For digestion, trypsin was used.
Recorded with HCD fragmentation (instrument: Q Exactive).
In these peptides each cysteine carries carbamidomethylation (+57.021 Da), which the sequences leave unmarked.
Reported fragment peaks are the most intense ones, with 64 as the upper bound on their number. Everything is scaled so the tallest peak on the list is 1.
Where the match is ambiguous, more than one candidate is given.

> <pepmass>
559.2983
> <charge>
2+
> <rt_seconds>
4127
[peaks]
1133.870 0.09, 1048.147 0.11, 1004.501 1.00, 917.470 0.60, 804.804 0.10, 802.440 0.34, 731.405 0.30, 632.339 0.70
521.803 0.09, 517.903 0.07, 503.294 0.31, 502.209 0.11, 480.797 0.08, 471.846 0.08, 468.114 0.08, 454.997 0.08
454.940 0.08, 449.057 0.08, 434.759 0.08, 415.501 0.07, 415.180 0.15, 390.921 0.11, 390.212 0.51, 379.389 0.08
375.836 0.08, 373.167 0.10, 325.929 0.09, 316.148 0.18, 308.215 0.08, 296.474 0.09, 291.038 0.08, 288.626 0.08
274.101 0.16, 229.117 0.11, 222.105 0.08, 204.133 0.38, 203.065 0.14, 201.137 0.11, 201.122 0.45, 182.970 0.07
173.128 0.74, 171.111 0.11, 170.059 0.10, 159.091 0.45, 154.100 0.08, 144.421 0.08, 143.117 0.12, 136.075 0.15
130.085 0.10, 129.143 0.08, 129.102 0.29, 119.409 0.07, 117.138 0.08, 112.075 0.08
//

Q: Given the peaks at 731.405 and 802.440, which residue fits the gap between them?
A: Observed difference: 71.035. Matching residue: alanine (A). Residue mass: 71.037.

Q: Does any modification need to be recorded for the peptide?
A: None to report.

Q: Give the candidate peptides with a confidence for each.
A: ISDAVELWGK
Confidence: very strong

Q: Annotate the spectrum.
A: 204.133 -> y2, 390.212 -> y3, 503.294 -> y4, 632.339 -> y5, 731.405 -> y6, 802.440 -> y7, 917.470 -> y8, 1004.501 -> y9, 201.122 -> b2, 316.148 -> b3, 129.102 -> y1-H2O, 130.085 -> y1-NH3, 173.128 -> a2, 143.117 -> internal-AV-CO, 171.111 -> internal-AV, 203.065 -> internal-SD, 229.117 -> internal-VE, 274.101 -> internal-SDA, 373.167 -> internal-SDAV, 415.180 -> internal-DAVE, 159.091 -> Imm-W